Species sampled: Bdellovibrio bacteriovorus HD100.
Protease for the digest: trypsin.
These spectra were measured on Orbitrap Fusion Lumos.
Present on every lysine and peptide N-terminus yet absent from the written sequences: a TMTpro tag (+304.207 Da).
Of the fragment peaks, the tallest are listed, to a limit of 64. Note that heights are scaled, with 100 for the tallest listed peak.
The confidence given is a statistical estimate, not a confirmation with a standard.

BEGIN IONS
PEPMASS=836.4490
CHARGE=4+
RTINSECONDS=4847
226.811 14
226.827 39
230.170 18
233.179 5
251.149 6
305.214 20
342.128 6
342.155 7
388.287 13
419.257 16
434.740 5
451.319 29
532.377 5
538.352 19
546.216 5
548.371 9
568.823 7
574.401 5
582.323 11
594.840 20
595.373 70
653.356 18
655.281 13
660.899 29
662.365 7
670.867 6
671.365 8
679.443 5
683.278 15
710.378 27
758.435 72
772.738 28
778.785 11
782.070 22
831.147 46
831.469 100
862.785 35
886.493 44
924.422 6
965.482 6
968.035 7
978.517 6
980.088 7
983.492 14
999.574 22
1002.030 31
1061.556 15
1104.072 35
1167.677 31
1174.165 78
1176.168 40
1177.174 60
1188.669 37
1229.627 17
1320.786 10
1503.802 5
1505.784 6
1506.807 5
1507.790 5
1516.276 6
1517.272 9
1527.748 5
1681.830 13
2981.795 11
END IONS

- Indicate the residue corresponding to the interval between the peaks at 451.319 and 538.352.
  The spacing of 87.033 matches serine (S), whose residue mass is 87.032.

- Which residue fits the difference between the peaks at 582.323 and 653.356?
  Between the peaks lies a gap of 71.033, matching alanine (A), for which the residue mass is 71.037.

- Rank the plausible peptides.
  NYAGWSFVKPEDFGHLQYGSK
Match probability: 99%

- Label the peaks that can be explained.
  451.319	y1
538.352	y2
595.373	y3
758.435	y4
886.493	y5
999.574	y6
568.823	y7(2+)
670.867	y9(2+)
419.257	b1
582.323	b2
653.356	b3
710.378	b4
983.492	b6
1229.627	b8
831.469	b9(2+)
1002.030	b12(2+)
1104.072	b14(2+)
782.070	b15(3+)
965.482	b6-H2O
251.149	int. HL
342.128	int. PED
342.155	int. FGH
532.377	int. VK
546.216	int. PEDFG
679.443	int. FVK
683.278	int. PEDFGH
305.214	intact tag
671.365	y9(2+) iso1

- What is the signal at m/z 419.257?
  The peak at m/z 419.257 is b1: the first residue (N), charge 1+.

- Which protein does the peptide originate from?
  Predicted Zn-dependent protease (Bd0700, Q6MPY8), residues 264 to 284.